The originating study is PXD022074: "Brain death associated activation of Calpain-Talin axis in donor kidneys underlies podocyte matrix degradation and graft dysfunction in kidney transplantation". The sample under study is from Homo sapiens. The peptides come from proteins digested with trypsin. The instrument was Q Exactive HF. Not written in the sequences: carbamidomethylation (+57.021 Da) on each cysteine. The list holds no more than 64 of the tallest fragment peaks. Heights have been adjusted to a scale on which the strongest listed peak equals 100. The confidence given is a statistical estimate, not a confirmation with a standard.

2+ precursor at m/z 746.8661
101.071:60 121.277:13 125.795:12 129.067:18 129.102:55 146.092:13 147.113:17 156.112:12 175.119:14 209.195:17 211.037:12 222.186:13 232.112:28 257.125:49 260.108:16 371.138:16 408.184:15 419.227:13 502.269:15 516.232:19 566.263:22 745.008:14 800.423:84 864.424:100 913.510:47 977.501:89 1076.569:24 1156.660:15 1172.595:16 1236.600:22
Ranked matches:
1. AGQCVIGLQM(ox)GTNK (0.99)
Formula: C60H105N19O21S2
Calculated mass: 1491.7174 Da
Precursor error: +0.2 ppm
Matched intensity: 77%
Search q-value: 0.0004
Protein's organism: Homo sapiens
Measured neutral mass: 1491.718 Da
Stretches of unproven order: A1-G2, G7-Q9, G11-N13
Assigned peaks:
| m/z | ion |
|---|---|
| 864.42 | y8 |
| 977.50 | y9 |
| 800.42 | y8-CH4SO |
| 101.07 | a2 |
| 129.10 | y1-H2O |
| 257.13 | b3 |
| 913.51 | y9-CH4SO |
| 232.11 | int. CV-CO |
| 1076.57 | y10 |
| 566.26 | y5 |
| 1236.60 | y11 |
| 516.23 | b5 |
| 129.07 | b2 |
| 147.11 | y1 |
| 260.11 | int. CV |
| 419.23 | y4 |